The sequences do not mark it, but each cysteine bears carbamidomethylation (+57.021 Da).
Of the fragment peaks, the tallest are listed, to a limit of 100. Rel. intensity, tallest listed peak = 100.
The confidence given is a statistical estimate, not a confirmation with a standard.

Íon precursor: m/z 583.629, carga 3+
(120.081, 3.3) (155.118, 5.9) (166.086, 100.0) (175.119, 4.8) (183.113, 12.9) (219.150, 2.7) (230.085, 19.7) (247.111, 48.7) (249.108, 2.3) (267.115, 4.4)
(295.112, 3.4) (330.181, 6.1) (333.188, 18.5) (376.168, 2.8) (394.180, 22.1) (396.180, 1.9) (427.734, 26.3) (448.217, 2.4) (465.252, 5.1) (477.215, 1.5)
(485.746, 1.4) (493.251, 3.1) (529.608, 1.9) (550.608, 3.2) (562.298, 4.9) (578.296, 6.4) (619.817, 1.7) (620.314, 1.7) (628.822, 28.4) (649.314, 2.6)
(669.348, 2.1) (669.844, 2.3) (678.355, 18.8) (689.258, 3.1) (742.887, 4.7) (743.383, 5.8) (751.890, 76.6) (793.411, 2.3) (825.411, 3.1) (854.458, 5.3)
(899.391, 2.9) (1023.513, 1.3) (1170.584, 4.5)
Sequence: VM(+15.99)FVTSVDHLRDSAR, secure, 99%
Modifications: oxidation on M2
Theoretical neutral mass: 1747.8676 Da
Cleavages seen: 9 of 14
Source protein: Protocadherin-12 (PCDH12, Q9NPG4)
Protein positions: 693-707
Organism: Homo sapiens
Peak labels: immonium F 120.081 | y1 175.119 | b2-64 183.113 | b2 247.111 | M(+15.99)F-28 internal 267.115 | M(+15.99)F internal 295.112 | b3-64 330.181 | y3 333.188 | b3-18 376.168 | b3 394.180 | y7^2+ 427.734 | y4 448.217 | a4 465.252 | b4 493.251 | y14^3+ 550.608 | precursor-64^3+ 562.298 | y10^2+ 578.296 | y11-18^2+ 619.817 | y11-17^2+ 620.314 | y11^2+ 628.822 | y12-18^2+ 669.348 | y12-17^2+ 669.844 | y12^2+ 678.355 | y13-18^2+ 742.887 | y13-17^2+ 743.383 | y13^2+ 751.890 | y14-64^2+ 793.411 | y14^2+ 825.411 | y7 854.458

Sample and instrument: Organism: Homo sapiens. The digest was prepared with trypsin. Fragmentation = HCD.